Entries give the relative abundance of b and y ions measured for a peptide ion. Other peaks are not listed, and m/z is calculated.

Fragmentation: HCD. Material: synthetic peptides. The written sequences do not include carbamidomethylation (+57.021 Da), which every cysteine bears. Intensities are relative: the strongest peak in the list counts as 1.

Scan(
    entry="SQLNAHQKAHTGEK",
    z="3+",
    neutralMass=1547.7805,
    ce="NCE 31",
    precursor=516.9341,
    mz=np.array([147.113,216.098,286.145,329.182,333.177,385.711,434.225,514.262,518.270,553.789,558.289,571.283,610.810,642.321,651.321,667.352,701.845,731.381,770.416,898.474,1035.533]),
    int=np.array([0.07,0.39,0.01,0.03,0.04,0.01,0.07,0.01,0.15,0.12,0.01,0.07,0.31,0.07,0.01,1.00,0.04,0.03,0.05,0.04,0.02]),
    annotation=["y1","b2","y5^2+","b3","y3","y7^2+","y4","b5","y9^2+","y10^2+","b10^2+","y5","y11^2+","y6","b6","y12^2+","b13^2+","y13^2+","y7","y8","y9"]
)

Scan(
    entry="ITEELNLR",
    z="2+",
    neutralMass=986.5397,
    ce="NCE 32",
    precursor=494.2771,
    mz=np.array([175.119,215.139,288.203,402.246,473.224,515.330,644.373,773.415,874.463]),
    int=np.array([0.12,0.20,0.06,0.12,0.02,0.28,0.39,1.00,0.78]),
    annotation=["y1","b2","y2","y3","b4","y4","y5","y6","y7"]
)

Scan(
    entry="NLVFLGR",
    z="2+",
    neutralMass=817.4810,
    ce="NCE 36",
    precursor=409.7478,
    mz=np.array([175.119,228.134,232.140,327.203,345.224,492.293,591.361,704.445]),
    int=np.array([0.41,0.26,0.26,0.08,0.31,1.00,0.91,0.03]),
    annotation=["y1","b2","y2","b3","y3","y4","y5","y6"]
)

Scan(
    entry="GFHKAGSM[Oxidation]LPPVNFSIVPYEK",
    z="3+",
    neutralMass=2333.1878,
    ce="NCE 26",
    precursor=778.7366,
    mz=np.array([147.113,276.155,342.156,416.692,439.219,473.234,521.761,536.271,541.288,548.787,570.287,619.821,635.340,676.843,695.374,748.424,750.377,793.893,835.456,850.435,899.969,945.461,982.524,1096.567,1195.636,1238.635,1292.688,1389.741]),
    int=np.array([0.07,0.04,0.05,0.03,0.03,0.16,0.25,0.37,0.03,0.03,0.07,0.13,0.07,0.10,1.00,0.04,0.15,0.06,0.13,0.03,0.11,0.41,0.11,0.20,0.05,0.04,0.22,0.14]),
    annotation=["y1","y2","b3","b8^2+","y3","b9^2+","b10^2+","y4","b5","y9^2+","b11^2+","b12^2+","y5","b13^2+","y12^2+","y6","b14^2+","b15^2+","y7","b16^2+","b17^2+","b9","y8","y9","y10","b12","y11","y12"]
)

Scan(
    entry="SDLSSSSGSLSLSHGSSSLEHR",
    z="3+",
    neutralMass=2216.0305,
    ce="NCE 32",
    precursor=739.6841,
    mz=np.array([175.119,203.066,312.178,316.150,403.182,505.244,605.302,705.360,748.876,777.387,820.903,864.419,872.422,907.935,951.451,1007.993,1009.481,1096.513,1209.597]),
    int=np.array([0.23,0.25,0.23,0.25,0.08,0.20,0.12,0.10,0.12,0.34,0.51,0.59,0.37,0.74,1.00,0.15,0.23,0.34,0.32]),
    annotation=["y1","b2","y2","b3","b4","y9^2+","y11^2+","y13^2+","y14^2+","y15^2+","y16^2+","y17^2+","y8","y18^2+","y19^2+","y20^2+","y9","y10","y11"]
)

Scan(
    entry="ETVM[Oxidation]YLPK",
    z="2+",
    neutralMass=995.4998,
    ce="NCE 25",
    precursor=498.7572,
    mz=np.array([147.113,231.098,244.166,330.166,334.178,357.250,383.712,434.236,477.201,520.313,640.265,667.348,753.349,766.417,850.401,867.464]),
    int=np.array([0.10,0.06,1.00,0.01,0.05,0.18,0.22,0.05,0.01,0.26,0.01,0.38,0.01,0.20,0.01,0.03]),
    annotation=["y1","b2","y2","b3","y5^2+","y3","y6^2+","y7^2+","b4","y4","b5","y5","b6","y6","b7","y7"]
)